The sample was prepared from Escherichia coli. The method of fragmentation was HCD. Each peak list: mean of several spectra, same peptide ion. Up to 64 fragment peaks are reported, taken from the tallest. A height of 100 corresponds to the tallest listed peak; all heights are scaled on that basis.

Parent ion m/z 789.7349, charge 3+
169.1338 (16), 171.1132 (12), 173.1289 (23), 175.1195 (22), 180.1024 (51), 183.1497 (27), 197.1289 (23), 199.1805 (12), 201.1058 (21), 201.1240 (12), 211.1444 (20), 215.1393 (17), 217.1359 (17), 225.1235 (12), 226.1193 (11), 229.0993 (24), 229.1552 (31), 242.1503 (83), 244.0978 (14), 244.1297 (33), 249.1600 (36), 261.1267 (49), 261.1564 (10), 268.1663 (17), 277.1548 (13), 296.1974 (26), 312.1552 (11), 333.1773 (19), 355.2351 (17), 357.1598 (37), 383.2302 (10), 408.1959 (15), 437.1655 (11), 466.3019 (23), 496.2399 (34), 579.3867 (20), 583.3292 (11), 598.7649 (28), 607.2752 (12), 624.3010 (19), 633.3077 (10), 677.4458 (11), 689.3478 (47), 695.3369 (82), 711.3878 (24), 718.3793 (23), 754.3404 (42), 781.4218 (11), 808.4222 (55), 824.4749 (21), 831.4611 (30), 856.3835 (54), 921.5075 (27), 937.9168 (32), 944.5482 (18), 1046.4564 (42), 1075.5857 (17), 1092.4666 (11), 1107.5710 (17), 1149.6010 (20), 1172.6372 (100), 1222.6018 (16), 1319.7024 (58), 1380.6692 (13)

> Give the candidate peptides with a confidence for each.
LQIPMQIYSADGELIAQYGEK
Confidence: 99%
Close rivals: -

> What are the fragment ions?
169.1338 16 none
171.1132 12 none
173.1289 23 none
175.1195 22 none
180.1024 51 none
183.1497 27 none
197.1289 23 none
199.1805 12 none
201.1058 21 none
201.1240 12 none
211.1444 20 none
215.1393 17 none
217.1359 17 none
225.1235 12 b2-NH3
226.1193 11 none
229.0993 24 none
229.1552 31 none
242.1503 83 b2
244.0978 14 internal ADG
244.1297 33 none
249.1600 36 none
261.1267 49 none
261.1564 10 none
268.1663 17 none
277.1548 13 none
296.1974 26 none
312.1552 11 none
333.1773 19 y3
355.2351 17 b3
357.1598 37 internal PMQ
383.2302 10 none
408.1959 15 none
437.1655 11 internal YSAD
466.3019 23 none
496.2399 34 y4
579.3867 20 none
583.3292 11 b5
598.7649 28 none
607.2752 12 y5-NH3
624.3010 19 y5
633.3077 10 internal PMQIY
677.4458 11 none
689.3478 47 none
695.3369 82 y6
711.3878 24 b6
718.3793 23 none
754.3404 42 none
781.4218 11 none
808.4222 55 y7
824.4749 21 b7
831.4611 30 none
856.3835 54 none
921.5075 27 y8
937.9168 32 none
944.5482 18 none
1046.4564 42 none
1075.5857 17 none
1092.4666 11 none
1107.5710 17 y10
1149.6010 20 none
1172.6372 100 none
1222.6018 16 y11
1319.7024 58 none
1380.6692 13 y13